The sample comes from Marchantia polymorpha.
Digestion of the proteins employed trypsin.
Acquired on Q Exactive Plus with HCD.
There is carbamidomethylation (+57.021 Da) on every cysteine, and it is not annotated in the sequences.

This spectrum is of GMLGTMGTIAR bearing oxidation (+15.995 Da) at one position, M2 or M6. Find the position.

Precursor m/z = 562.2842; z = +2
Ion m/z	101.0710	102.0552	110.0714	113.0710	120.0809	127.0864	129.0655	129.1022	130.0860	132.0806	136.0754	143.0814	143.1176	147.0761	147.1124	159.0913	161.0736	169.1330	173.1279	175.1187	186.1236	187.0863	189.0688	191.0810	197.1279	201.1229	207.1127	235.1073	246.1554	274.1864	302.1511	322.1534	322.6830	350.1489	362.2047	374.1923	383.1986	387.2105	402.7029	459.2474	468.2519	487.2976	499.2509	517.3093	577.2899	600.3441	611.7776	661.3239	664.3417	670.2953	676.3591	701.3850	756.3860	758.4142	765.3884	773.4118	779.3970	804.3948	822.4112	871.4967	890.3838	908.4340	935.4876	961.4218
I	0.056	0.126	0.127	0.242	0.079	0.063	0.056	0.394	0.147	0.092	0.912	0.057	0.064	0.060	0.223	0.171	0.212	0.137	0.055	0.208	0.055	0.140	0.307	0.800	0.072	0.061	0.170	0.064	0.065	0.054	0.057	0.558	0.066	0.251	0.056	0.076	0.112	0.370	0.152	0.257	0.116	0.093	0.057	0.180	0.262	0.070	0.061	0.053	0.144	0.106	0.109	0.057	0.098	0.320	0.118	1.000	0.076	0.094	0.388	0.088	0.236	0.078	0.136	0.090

Putting the modification on M6 matches b2 at 189.0688, y6 at 664.3417 and y8 at 822.4112; putting it on M2 does not. The modification is placed on M6, which gives GMLGTM(+15.99)GTIAR.

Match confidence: 99%
What each peak is:
161.07,a2
175.12,y1
189.07,b2
246.16,y2
302.15,b3
374.19,y7-H2O 2+
383.20,y7 2+
402.70,y8-H2O 2+
459.25,y9-H2O 2+
468.25,y9 2+
517.31,y5
600.34,y6-CH4SO
664.34,y6
758.41,y8-CH4SO
765.39,y7
804.39,y8-H2O
822.41,y8
871.50,y9-CH4SO
935.49,y9